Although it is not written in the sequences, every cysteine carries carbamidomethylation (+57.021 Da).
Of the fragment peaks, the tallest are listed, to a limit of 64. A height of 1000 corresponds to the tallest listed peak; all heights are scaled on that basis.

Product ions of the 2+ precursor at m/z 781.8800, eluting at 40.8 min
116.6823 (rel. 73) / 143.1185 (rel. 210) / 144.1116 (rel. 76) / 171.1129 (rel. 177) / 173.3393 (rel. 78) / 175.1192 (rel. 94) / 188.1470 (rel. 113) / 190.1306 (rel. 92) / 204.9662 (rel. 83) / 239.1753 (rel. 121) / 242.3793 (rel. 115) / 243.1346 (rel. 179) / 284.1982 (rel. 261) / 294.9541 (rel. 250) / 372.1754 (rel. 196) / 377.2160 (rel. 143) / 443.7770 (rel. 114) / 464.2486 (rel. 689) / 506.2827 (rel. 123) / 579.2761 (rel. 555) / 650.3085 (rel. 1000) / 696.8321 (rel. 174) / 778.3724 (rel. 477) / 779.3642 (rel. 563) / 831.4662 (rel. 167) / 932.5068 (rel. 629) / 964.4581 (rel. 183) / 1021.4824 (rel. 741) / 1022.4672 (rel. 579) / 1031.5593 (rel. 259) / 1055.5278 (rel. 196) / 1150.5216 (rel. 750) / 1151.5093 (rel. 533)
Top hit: GILEQ[+0.9840]GWQADSTTR - 98%
Calculated mass: 1561.7373 Da | Intensity explained: 58% | Bond coverage: 11 of 13 | Protein: COP9 signalosome complex subunit 8 (COPS8, Q99627) | Location: 147-160 | Protein's organism: Homo sapiens | Residues the ladder does not order: G1-I2
Fragment ions: 650.3085 [y6], 1150.5216 [y10], 1021.4824 [y9], 464.2486 [y4], 579.2761 [y5], 778.3724 [y7], 284.1982 [b3], 143.1185 [a2], 372.1754 [int(LEQ[+0.9840])], 964.4581 [y8], 243.1346 [int(LE)], 171.1129 [b2], 696.8321 [y12²⁺], 377.2160 [y3], 175.1192 [y1]

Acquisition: Sample source (organism): Homo sapiens. Digestion of the proteins employed trypsin. Fragmentation mode: HCD.